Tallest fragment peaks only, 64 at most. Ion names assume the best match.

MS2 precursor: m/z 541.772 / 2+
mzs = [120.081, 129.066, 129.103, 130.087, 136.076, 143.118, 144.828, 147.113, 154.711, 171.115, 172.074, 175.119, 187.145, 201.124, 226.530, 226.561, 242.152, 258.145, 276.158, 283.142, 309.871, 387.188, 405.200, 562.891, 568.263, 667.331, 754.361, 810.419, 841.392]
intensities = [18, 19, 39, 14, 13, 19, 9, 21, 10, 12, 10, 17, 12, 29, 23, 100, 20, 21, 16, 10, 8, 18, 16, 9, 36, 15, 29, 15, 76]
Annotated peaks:
147.113  y1
276.158  y2
405.200  y3
568.263  y4
667.331  y5
754.361  y6
841.392  y7
129.066  b2
242.152  b3
129.103  y1-18
130.087  y1-17
258.145  y2-18
387.188  y3-18
143.118  GL-28 internal
171.115  GL internal
201.124  LS internal
136.076  imm Y
Top candidate: AGLSSVYEEK [99%]
Chemical formula: C47H75N11O18 | Monoisotopic mass: 1081.5292 Da | Precursor neutral mass: 1081.529 Da

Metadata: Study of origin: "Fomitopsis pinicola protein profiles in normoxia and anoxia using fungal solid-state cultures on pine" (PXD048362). Source species: Fomitopsis pinicola. Protease for the digest: trypsin. For these measurements the instrument was Orbitrap Exploris 480.